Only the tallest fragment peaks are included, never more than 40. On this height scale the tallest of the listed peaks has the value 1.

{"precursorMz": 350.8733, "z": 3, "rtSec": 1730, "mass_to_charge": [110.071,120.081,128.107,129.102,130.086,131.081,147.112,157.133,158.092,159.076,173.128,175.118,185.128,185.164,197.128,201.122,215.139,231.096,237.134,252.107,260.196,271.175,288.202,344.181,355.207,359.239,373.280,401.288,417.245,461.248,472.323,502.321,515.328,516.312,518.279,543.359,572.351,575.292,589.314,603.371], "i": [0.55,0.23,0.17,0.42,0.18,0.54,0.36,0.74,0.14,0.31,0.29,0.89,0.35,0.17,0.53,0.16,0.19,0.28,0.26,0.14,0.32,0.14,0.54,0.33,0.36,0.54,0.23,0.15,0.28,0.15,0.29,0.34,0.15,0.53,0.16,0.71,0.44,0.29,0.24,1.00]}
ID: ELVHNVALR [99%]
PTMs: none | Formula: C46H79N15O13 | Precursor mass error: -0.1 ppm | Explained intensity: 30% | Cleavages seen: 5 of 8 | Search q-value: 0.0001 | Neutral mass: 1049.598 Da | Order not fixed by the main ion series: E1-V3, N5-V6
Peak assignments:
imm(H) 110.07
y_1-NH3 158.09
y_1 175.12
a_2 215.14
y_2-NH3 271.18
y_2 288.20
y_6++ 355.21
y_3 359.24
b_4-H2O 461.25
y_5 572.35
b_5-H2O 575.29

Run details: Cleavage enzyme: trypsin. Instrument used: Q Exactive HF.